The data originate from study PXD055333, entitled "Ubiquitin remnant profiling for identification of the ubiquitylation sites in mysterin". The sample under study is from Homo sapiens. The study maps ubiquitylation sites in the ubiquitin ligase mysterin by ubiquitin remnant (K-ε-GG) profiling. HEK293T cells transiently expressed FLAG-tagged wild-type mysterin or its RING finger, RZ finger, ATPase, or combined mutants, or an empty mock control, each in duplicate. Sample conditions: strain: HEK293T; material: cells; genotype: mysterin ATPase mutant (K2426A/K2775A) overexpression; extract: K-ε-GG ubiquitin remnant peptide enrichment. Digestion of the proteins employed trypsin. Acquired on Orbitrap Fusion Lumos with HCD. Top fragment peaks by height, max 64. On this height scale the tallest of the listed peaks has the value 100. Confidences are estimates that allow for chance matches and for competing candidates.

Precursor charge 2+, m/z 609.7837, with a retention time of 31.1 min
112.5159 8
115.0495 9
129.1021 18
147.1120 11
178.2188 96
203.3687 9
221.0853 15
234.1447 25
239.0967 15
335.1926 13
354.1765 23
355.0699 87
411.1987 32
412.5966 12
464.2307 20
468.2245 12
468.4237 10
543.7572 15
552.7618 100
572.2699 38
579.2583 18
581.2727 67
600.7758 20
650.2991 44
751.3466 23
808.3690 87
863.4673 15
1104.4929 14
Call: [Gln->pyro-Glu]-QGK[GG]GTADETSK (very strong)
Error: +0.4 ppm | Neutral mass: 1217.553 Da | Order taken from the database: Q1-K3
Peaks accounted for: {"y8+": 808.3690, "y6+": 650.2991, "b3+": 411.1987, "y2+": 234.1447, "y7+": 751.3466, "precursor-H2O++": 600.7758, "y4+": 464.2307, "y5+": 579.2583, "y1-H2O+": 129.1021, "y3+": 335.1926, "b4+": 468.2245, "y1+": 147.1120}